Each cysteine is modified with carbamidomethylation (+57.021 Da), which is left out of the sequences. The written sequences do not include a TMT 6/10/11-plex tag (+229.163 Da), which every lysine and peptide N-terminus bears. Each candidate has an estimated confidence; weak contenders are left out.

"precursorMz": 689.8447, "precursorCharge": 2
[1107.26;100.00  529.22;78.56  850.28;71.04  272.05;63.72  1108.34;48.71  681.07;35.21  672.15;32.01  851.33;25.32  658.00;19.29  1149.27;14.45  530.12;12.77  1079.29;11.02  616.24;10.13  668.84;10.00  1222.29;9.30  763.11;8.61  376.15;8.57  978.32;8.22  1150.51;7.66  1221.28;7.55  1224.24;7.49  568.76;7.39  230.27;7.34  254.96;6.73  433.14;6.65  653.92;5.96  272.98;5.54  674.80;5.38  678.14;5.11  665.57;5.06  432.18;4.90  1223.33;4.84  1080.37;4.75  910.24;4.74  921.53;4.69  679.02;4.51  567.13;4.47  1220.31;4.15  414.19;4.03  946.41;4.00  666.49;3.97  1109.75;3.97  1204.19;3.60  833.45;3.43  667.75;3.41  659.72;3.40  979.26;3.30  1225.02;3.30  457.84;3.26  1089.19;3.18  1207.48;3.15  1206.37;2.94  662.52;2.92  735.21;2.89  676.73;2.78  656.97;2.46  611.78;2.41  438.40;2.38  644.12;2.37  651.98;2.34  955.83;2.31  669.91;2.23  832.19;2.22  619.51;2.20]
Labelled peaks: y2 +PR 272.05, y8 850.28, b2 +PS 414.19, b7 921.53, b8 +G 978.32, b9 +E 1107.26, y2-NH3 254.96, a9 1079.29, y5 or b3 529.22, b4 or y6 616.24, y7 or b5 763.11, parent-H2O++ 681.07, y8 isotope 851.33, b8 isotope 979.26, b9 isotope 1108.34
Sequence: PSDSFSAGEPR
Posterior probability: 99%
PTMs: only the fixed ones
Monoisotopic mass: 1377.6727 Da
Error: +1.5 ppm
Intensity explained: 63%
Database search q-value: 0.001
Measured neutral mass: 1377.675 Da
Residues whose order the peaks leave open: P1-S2, S4-A7, P10-R11

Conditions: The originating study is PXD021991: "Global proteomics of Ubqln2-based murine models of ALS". The study covers Homo sapiens and Mus musculus. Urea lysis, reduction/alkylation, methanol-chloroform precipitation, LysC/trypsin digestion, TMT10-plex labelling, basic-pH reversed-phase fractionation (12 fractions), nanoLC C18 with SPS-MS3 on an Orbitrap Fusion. The sample: material: hippocampus; tmt channels: Ubqln2 knockout and wild type littermates mixed; method: TMT10-plex SPS-MS3, Orbitrap Fusion; fraction: 8. Digestion was done with trypsin. Which fragmentation method? CID. MS2 resolution: low (0.5 m/z tolerance).